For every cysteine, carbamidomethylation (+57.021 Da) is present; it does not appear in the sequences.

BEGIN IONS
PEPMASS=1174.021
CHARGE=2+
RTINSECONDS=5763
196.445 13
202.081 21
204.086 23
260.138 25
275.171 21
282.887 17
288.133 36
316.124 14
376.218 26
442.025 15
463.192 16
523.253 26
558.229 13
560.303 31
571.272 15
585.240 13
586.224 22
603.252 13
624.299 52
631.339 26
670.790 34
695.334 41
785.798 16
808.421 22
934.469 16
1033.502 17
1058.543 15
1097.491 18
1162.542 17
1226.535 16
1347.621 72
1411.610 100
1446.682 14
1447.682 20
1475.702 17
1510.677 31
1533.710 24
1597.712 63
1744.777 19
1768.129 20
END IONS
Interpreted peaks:
275.171	y3 +GAK
376.218	y4 +T
523.253	y5 +M[Oxidation]
624.299	y6 +T
695.334	y7 +A
808.421	y8 +L
1097.491	y10 +CE
1226.535	y11 +E
1411.610	y13 +GQ
1510.677	y14 +V
1597.712	y15 +S
1744.777	y16 +F
288.133	b2 +TW
603.252	b5 +SNN
560.303	y6-64
631.339	y7-64
1162.542	y11-64
1347.621	y13-64
1446.682	y14-64
1533.710	y15-64
585.240	b5-18
586.224	b5-17
260.138	a2
202.081	internal-SN
316.124	internal-SNN
463.192	internal-SNNF
1447.682	y14-64 13C
Best candidate: TWSNNFSVGQECELATM[Oxidation]TGAK
Probability: 99%
Runners-up: none close
Modifications: oxidation on M17 | Intensity explained: 78% | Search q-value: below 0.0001 | Precursor neutral mass: 2346.027 Da

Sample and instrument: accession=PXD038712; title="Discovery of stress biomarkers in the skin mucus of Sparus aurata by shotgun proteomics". Derived from Sparus aurata. Recorded for this sample: material: skin mucus; treatment: hypoxia. Proteins were digested with trypsin. The instrument was Q Exactive.